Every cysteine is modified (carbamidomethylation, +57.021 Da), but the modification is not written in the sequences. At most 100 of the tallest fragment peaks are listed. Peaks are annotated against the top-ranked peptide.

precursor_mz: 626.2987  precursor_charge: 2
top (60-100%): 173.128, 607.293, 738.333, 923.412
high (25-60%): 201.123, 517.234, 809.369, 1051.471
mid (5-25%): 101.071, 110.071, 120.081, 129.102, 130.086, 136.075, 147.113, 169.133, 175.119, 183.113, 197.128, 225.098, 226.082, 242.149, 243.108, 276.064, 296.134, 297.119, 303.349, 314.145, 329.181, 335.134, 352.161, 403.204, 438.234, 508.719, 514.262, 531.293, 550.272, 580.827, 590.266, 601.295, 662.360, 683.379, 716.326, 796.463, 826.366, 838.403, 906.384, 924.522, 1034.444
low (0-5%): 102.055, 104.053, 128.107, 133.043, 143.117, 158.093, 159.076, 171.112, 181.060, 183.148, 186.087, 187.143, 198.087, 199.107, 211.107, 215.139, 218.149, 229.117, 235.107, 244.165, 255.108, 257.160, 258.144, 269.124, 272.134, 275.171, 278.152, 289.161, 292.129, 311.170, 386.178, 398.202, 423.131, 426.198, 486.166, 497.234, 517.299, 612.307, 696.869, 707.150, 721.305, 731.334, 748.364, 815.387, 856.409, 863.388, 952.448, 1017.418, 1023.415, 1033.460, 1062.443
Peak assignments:
* 175.119 = y1
* 289.161 = y2
* 403.204 = y3
* 550.272 = y4
* 607.293 = y5
* 738.333 = y6
* 809.369 = y7
* 923.412 = y8
* 1051.471 = y9
* 201.123 = b2
* 329.181 = b3
* 514.262 = b5
* 158.093 = y1-NH3
* 272.134 = y2-NH3
* 386.178 = y3-NH3
* 590.266 = y5-NH3
* 721.305 = y6-NH3
* 906.384 = y8-NH3
* 1034.444 = y9-NH3
* 183.113 = b2-H2O
* 311.170 = b3-H2O
* 426.198 = b4-NH3
* 497.234 = b5-NH3
* 173.128 = a2
* 186.087 = int NA
* 242.149 = int IQ
* 243.108 = int QN
* 314.145 = int QNA
* 101.071 = immonium Q
* 104.053 = immonium M
* 120.081 = immonium F
Putative peptide: SIQNAMGFNNR (0.99)
Modified residues: none | Molecular formula: C51H82N18O17S | Matched intensity: 60% | Cleavages seen: 9 of 10 | Neutral mass: 1250.583 Da

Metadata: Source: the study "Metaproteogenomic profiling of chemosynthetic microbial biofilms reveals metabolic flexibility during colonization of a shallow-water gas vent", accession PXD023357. Proteolysis was carried out with trypsin.